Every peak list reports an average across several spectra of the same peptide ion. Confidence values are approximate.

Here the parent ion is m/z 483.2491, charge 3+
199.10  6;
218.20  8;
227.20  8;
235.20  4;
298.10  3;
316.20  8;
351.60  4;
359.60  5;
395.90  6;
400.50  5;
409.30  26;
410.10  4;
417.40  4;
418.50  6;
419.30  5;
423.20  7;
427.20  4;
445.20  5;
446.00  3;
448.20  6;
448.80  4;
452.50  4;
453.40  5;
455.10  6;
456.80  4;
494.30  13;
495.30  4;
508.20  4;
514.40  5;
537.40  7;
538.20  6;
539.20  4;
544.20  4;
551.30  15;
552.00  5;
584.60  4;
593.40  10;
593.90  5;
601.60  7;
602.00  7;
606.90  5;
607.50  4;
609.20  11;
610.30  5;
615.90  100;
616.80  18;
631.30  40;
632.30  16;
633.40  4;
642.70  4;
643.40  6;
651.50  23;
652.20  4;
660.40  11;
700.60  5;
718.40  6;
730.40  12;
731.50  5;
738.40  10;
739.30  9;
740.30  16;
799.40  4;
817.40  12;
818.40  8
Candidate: YVRPDVSHFEAK
Confidence: high, 99%
Calculated monoisotopic mass: 1446.7256 Da
Cleavages seen: 6 of 11
Protein's organism: Escherichia coli
Peak labels: 218.20 (y2); 316.20 (b5^2+ or y5^2+); 409.30 (y7^2+ or b7^2+); 494.30 (y4); 495.30 (y4 isotope); 551.30 (b9^2+); 593.40 (y10^2+); 615.90 (b10^2+); 631.30 (y5 or b5); 651.50 (b11^2+); 718.40 (y6); 730.40 (b6); 731.50 (b6 isotope); 817.40 (y7 or b7)

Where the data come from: The sample is from Escherichia coli. Dissociation method: CID. Expect fragment mass errors of up to 0.5 m/z.